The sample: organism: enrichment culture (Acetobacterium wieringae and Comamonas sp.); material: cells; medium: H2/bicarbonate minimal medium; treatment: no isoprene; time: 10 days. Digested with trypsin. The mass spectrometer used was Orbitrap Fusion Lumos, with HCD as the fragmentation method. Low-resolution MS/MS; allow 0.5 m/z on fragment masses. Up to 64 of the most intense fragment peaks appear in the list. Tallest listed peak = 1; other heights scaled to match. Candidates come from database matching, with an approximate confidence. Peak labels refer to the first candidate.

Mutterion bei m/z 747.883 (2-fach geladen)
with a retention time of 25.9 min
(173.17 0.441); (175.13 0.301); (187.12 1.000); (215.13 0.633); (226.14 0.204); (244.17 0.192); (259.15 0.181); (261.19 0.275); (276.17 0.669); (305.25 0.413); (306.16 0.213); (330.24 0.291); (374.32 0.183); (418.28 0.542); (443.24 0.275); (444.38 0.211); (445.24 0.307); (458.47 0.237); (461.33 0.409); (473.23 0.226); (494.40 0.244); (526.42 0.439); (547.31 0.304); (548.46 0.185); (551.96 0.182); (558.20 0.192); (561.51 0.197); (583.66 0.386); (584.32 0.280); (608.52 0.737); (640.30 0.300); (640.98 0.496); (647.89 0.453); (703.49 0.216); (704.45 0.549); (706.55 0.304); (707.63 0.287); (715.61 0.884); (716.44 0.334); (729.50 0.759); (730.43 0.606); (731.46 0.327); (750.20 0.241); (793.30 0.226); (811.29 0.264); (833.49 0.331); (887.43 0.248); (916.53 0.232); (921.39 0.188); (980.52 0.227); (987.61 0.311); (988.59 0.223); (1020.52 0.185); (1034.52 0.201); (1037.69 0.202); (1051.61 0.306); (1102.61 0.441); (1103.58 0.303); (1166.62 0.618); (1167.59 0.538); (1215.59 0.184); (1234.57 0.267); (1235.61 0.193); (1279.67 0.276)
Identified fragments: 173.17 = a2; 244.17 = y2-17; 261.19 = y2; 374.32 = y3; 445.24 = y4; 458.47 = b4; 561.51 = b9^2+; 608.52 = y5; 647.89 = y10^2+; 704.45 = y11^2+; 750.20 = b6; 887.43 = b7; 1020.52 = y8-17; 1037.69 = y8; 1166.62 = y9; 1167.59 = y9 M+1; 1234.57 = b10; 1235.61 = b10 M+1
Shortlist:
1. SLKEEYHYAINK (prob. 99%)
Calculated mass: 1493.7514 Da; Explained intensity: 27%; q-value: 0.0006; Observed mass: 1493.751 Da